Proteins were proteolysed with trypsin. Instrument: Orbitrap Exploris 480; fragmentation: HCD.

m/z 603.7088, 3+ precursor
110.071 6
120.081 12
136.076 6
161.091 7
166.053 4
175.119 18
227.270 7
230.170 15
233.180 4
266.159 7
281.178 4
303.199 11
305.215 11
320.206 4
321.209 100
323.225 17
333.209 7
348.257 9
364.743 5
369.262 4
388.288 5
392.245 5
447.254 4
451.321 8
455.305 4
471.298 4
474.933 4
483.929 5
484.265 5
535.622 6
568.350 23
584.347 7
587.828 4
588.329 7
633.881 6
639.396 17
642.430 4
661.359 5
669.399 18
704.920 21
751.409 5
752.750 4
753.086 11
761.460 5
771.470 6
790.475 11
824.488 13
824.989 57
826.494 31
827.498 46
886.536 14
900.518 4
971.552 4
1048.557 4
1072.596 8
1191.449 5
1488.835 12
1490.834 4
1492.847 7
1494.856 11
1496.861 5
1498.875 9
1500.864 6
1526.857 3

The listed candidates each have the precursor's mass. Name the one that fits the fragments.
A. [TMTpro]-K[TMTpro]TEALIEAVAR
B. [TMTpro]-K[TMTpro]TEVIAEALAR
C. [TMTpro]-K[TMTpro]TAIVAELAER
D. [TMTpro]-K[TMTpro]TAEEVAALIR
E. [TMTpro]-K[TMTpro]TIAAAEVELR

D, [TMTpro]-K[TMTpro]TAEEVAALIR. The matched b and y ions number 5 for A, 4 for B, 6 for C, 13 for D and 5 for E.

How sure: high
Explained peaks: y1 (175.119), tag ion (305.215), b1 2+ (369.262), b3 2+ (455.305), b5 2+ (584.347), b6 2+ (633.881), y6 (642.430), b7 2+ (669.399), b8 2+ (704.920), b9 2+ (761.460), y7 (771.470), y8 (900.518), y9 (971.552), y10 (1072.596)